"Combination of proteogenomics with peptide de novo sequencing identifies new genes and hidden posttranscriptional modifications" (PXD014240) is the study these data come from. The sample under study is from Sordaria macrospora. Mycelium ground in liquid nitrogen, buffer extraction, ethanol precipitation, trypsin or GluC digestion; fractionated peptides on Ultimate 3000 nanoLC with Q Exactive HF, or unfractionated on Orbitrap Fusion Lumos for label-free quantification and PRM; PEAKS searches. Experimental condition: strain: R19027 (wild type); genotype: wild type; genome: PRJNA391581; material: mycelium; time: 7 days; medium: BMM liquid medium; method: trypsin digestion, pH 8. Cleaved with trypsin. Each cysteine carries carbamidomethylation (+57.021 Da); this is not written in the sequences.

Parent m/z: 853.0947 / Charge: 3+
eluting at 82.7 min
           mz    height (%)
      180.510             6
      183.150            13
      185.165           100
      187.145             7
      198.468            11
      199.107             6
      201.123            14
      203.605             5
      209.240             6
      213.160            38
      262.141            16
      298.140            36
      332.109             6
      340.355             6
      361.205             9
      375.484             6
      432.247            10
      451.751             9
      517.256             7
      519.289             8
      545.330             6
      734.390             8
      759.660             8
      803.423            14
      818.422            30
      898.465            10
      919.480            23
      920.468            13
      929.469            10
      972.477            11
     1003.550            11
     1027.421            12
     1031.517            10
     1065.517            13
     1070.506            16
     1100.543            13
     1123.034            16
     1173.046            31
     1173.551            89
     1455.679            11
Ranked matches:
- IVTDDAFLQVDQSALTGESLAVDK, carrying a sodium ion in place of a proton (+21.982 Da) at an undetermined site, 40%
Labelled peaks: a2 at 185.165, int(VT) at 201.123, b2 at 213.160, y2 at 262.141, int(TDD) at 332.109, y3 at 361.205, y4 at 432.247, y5 at 545.330, y8 at 818.422, y17++ at 898.465, y9 at 919.480, y22++ at 1173.046, y14 at 1455.679